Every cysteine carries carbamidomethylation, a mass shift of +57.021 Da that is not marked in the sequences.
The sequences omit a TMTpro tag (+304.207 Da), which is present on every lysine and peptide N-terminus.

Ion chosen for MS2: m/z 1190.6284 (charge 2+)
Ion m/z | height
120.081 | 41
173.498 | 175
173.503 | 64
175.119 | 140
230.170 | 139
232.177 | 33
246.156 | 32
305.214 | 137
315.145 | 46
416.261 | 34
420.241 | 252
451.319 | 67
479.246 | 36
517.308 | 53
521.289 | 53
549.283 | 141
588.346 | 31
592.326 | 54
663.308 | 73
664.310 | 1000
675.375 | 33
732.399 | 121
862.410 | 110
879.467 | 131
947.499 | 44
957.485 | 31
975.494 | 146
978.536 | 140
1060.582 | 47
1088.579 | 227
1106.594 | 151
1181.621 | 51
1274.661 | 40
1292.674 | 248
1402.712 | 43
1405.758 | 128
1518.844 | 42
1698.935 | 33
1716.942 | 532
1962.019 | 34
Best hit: DEDPTLLWQVFGSATGLAR, confident
Modified residues: only the fixed ones | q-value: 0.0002 | Protein match: Calcium voltage-gated channel auxiliary subunit alpha2delta 1 (Cacna2d1, A0A0G2K8L7) | Position in protein: 198-216 | Organism: Rattus norvegicus | Measured neutral mass: 2379.242 Da
Ion assignments: imm. F 120.081, y1 175.119, y2 246.156, intact tag 305.214, internal WQ 315.145, y4 416.261, b1 420.241, y5 517.308, a2 521.289, b2 549.283, y6 588.346, b3 664.310, y7 675.375, y8 732.399, b5 862.410, y9 879.467, a6 947.499, b6-H2O 957.485, b6 975.494, y10 978.536, a7 1060.582, b7 1088.579, y11 1106.594, parent-H2O++ 1181.621, b8 1274.661, y12 1292.674, b9 1402.712, y13 1405.758, y14 1518.844, y16-H2O 1698.935, y16 1716.942

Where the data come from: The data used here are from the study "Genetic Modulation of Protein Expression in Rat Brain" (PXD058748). Sample from Rattus norvegicus. Sample conditions: material: whole brain. The enzyme used for digestion was trypsin. MS2 spectra: HCD, acquired on Orbitrap Fusion.